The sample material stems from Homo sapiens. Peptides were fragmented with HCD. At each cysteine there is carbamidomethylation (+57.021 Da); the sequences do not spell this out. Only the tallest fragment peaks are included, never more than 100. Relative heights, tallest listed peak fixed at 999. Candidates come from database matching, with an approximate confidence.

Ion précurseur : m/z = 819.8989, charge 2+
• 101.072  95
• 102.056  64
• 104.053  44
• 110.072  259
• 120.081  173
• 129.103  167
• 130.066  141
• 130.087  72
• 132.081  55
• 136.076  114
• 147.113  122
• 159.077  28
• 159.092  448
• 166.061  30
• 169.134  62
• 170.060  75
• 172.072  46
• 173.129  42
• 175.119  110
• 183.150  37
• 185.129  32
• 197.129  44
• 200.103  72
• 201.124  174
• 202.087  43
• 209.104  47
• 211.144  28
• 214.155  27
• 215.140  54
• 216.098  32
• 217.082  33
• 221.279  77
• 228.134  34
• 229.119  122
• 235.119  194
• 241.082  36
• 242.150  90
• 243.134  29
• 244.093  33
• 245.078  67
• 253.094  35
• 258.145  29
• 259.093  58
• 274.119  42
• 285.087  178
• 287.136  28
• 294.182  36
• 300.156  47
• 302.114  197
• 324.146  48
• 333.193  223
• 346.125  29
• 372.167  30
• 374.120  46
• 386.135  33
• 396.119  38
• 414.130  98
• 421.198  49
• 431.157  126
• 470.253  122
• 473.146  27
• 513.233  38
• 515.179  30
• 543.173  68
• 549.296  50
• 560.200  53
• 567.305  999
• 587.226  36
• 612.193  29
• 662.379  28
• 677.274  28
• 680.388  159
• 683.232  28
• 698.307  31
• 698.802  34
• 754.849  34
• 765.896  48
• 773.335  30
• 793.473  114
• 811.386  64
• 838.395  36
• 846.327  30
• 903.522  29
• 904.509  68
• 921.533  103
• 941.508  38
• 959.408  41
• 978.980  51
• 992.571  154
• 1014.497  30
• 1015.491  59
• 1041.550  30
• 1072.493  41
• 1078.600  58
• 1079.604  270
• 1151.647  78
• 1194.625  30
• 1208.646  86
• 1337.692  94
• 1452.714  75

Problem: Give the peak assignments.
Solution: 147.113 y1 +K, 333.193 y2 +W, 470.253 y3 +H, 567.305 y4 +P, 680.388 y5 +L, 793.473 y6 +L, 921.533 y7 +Q, 992.571 y8 +A, 1079.604 y9 +S, 1208.646 y10 +E, 1337.692 y11 +E, 1452.714 y12 +D, 302.114 b2 +WD, 431.157 b3 +E, 560.200 b4 +E, 846.327 b7 +SAQ, 959.408 b8 +L, 1072.493 b9 +L, 129.103 y1-H2O, 130.087 y1-NH3, 549.296 y4-H2O, 904.509 y7-NH3, 274.119 a2, 811.386 precursor-NH3 2+, 159.077 int(SA), 183.150 int(LP-CO), 200.103 int(AQ), 211.144 int(LP), 214.155 int(QL-CO), 217.082 int(ES), 235.119 int(PH), 241.082 int(EE-H2O), 242.150 int(QL), 245.078 int(DE), 259.093 int(EE), 287.136 int(SAQ), 324.146 int(HW), 346.125 int(EES), 374.120 int(DEE), 421.198 int(PHW), 101.072 immonium Q, 102.056 immonium E, 110.072 immonium H, 159.092 immonium W

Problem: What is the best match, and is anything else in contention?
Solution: WDEESAQLLPHWK (confident, 99%)